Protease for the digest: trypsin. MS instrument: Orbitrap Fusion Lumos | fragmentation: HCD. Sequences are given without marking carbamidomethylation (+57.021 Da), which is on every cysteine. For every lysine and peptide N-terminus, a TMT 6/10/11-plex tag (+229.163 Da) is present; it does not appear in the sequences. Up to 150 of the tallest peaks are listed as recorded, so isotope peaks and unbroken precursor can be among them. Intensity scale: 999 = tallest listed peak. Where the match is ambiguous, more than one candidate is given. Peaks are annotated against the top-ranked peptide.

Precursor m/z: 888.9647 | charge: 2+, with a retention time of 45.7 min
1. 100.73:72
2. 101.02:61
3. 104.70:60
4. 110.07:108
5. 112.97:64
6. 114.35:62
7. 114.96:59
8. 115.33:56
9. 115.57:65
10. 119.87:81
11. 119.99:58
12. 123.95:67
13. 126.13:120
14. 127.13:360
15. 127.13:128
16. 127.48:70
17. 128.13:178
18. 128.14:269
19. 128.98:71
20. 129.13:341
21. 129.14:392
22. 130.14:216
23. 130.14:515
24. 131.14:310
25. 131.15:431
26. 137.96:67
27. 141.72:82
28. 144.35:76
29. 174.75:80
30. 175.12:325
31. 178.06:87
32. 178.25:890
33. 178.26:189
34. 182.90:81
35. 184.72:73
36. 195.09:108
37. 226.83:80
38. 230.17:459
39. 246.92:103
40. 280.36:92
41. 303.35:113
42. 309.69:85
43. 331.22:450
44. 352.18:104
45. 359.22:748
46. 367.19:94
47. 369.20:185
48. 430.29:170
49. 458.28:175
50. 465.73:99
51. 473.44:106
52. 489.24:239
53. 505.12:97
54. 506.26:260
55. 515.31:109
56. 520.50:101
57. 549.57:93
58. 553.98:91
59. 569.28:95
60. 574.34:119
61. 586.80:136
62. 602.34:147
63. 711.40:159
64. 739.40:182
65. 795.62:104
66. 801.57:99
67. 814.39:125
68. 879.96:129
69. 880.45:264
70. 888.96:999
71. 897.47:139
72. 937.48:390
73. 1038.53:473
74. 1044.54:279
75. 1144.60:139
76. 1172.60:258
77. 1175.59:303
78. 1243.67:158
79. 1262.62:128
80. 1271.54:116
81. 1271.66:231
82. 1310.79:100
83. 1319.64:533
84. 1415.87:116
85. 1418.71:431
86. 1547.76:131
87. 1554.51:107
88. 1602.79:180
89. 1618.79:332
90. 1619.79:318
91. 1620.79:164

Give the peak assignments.
m/z 175.12: y1
m/z 369.20: y3
m/z 506.26: y4
m/z 880.45: y7
m/z 937.48: y8
m/z 1038.53: y9
m/z 1175.59: y10
m/z 1262.62: y11
m/z 1319.64: y12
m/z 1418.71: y13
m/z 359.22: b1
m/z 458.28: b2
m/z 515.31: b3
m/z 602.34: b4
m/z 739.40: b5
m/z 897.47: b7
m/z 1044.54: b8
m/z 1172.60: b9
m/z 586.80: b9(2+)
m/z 1271.66: b10
m/z 352.18: y3-NH3
m/z 489.24: y4-NH3
m/z 331.22: a1
m/z 430.29: a2
m/z 574.34: a4
m/z 711.40: a5
m/z 1144.60: a9
m/z 1243.67: a10
m/z 879.96: p-H2O(2+)
m/z 888.96: p(2+)
m/z 195.09: int HG
m/z 110.07: imm. H
m/z 230.17: tag ion
m/z 126.13: tag reporter
m/z 127.13: tag reporter
m/z 127.13: tag reporter
m/z 128.13: tag reporter
m/z 128.14: tag reporter
m/z 129.13: tag reporter
m/z 129.14: tag reporter
m/z 130.14: tag reporter
m/z 130.14: tag reporter
m/z 131.14: tag reporter
m/z 131.15: tag reporter

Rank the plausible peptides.
EVGSHTGFQVHGHR
How sure: confident

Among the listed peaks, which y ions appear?
y1, y3, y4, y7, y8, y9, y10, y11, y12 and y13.

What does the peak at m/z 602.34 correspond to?
m/z 602.34 = b4; the first 4 residues (EVGS), charge 1+.

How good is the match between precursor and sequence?
Theoretical m/z 888.9582; mass error +7.3 ppm.

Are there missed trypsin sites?
None.